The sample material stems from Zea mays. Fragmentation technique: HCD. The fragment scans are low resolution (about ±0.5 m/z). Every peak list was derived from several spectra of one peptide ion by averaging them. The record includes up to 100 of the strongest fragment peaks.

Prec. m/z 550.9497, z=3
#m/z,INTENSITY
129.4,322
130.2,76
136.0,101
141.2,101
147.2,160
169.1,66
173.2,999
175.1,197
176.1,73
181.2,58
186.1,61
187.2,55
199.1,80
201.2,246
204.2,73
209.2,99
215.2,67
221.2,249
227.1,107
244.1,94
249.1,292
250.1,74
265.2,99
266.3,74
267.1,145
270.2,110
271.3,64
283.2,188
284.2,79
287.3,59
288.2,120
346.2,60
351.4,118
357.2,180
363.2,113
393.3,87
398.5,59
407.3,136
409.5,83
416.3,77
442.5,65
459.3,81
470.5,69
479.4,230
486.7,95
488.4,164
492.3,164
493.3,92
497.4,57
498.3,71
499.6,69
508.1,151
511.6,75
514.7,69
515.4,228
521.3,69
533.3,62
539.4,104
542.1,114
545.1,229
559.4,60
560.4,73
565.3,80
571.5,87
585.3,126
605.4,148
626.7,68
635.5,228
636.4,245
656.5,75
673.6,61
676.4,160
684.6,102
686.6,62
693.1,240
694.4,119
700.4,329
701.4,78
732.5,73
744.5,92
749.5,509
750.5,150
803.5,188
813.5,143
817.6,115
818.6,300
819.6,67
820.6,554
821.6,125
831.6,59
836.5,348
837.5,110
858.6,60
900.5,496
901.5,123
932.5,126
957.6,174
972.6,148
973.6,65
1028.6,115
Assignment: EHNELAHANFSIIR
Assignment confidence: 99%
Competing matches: none
Backbone bonds with an ion: 10 of 13; Order taken from the database: E1-H2, N3-E4, S11-I12
Marked peaks: 175.1 y1, 249.1 b2-18, 267.1 b2, 288.2 y2, 363.2 b3-18, 407.3 b7-18^2, 416.3 b7^2, 479.4 y8^2, 488.4 y4, 492.3 b4-18, 545.1 prec-18^3, 571.5 y10^2, 605.4 b5-18, 635.5 y5, 676.4 b6-18, 693.1 y12^2, 694.4 b6, 732.5 y6-17, 749.5 y6, 750.5 y6 13C, 803.5 y7-17 or a7, 813.5 b7-18, 820.6 y7, 821.6 y7 13C, 831.6 b7, 957.6 y8, 1028.6 y9